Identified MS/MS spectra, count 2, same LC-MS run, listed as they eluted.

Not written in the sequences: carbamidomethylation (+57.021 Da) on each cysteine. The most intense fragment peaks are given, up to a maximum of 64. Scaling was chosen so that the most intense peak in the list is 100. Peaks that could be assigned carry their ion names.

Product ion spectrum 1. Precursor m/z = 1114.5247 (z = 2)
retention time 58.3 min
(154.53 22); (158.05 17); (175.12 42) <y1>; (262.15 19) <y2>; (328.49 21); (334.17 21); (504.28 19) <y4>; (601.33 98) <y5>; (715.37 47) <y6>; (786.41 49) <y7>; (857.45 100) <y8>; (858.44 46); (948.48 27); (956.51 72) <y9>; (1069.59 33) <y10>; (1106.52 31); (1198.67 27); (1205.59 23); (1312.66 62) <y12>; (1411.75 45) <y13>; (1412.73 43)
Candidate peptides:
1) MYEDNYVDQLVAANPELSR with an M+1 precursor | 0.98
Theoretical neutral mass: 2226.0263 Da; Intensity explained: 68%; Taxon: Craspedostauros australis; Order taken from the database: M1-Y6, D8-Q9, E16-L17

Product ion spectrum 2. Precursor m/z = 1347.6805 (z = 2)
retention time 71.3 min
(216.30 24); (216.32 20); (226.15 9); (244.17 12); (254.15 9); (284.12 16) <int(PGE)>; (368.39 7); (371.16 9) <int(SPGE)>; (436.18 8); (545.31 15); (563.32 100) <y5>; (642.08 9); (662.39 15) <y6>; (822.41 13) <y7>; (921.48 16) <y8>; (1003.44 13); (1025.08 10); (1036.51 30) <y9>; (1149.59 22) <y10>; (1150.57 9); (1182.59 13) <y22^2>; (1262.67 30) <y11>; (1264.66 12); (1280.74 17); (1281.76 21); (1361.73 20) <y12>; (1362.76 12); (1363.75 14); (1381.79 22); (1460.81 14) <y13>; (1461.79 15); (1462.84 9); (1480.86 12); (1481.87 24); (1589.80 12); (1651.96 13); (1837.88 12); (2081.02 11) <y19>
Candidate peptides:
1) ELSPGESTTAMEVVLLDVCVPGVYK with an M+1 precursor | 0.90
Theoretical neutral mass: 2692.3340 Da; Intensity explained: 48%; Order taken from the database: E1-S3, P4-E6, S7-E12, P21-K25

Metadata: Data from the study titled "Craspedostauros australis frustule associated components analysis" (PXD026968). organism=Craspedostauros australis. Sample details: material: frustule (cell wall) extract. Digestion: trypsin. Measurements were performed with Q Exactive HF as the instrument.